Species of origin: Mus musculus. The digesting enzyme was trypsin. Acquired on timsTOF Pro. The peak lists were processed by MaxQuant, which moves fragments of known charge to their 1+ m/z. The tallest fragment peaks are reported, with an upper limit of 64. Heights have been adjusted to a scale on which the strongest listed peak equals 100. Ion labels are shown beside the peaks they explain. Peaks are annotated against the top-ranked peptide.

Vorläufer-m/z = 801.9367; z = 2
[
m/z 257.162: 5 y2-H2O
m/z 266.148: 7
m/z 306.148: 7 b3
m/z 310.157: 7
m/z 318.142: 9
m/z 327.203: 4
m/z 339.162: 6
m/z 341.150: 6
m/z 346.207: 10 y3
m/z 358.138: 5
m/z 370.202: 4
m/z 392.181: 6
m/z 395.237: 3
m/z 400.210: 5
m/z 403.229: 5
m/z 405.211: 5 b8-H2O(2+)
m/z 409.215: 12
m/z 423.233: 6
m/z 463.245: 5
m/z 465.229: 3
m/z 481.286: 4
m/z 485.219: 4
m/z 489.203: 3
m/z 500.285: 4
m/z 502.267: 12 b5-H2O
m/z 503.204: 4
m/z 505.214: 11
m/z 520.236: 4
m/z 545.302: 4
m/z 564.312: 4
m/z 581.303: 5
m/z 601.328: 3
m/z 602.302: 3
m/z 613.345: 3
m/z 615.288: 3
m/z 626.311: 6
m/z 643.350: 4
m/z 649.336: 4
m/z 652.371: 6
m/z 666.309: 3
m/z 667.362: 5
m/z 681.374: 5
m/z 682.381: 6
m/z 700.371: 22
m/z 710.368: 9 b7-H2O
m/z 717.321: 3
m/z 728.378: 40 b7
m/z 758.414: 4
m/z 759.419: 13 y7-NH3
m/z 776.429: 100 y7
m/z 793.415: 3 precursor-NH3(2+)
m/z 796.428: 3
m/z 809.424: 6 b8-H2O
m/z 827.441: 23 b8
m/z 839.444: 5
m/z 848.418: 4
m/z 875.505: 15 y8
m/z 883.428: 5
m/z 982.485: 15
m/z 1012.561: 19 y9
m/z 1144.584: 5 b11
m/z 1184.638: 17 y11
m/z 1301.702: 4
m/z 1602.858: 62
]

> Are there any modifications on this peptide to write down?
No modification to report.

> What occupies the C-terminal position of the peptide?
Lysine, K.

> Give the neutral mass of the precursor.
M = (m/z − 1.00728) × 2 = 1601.859 Da.

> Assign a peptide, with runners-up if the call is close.
FGTITAHVPYGIAQK (99%)

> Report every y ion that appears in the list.
y3, y7, y8, y9 and y11.

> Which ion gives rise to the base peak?
mz=776.429; ion=y7; description=the last 7 residues (PYGIAQK), charge 1+

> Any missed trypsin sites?
No missed sites.

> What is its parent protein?
Cytosolic 5'-nucleotidase 1B (Nt5c1b, Q91YE9), residues 557 to 571.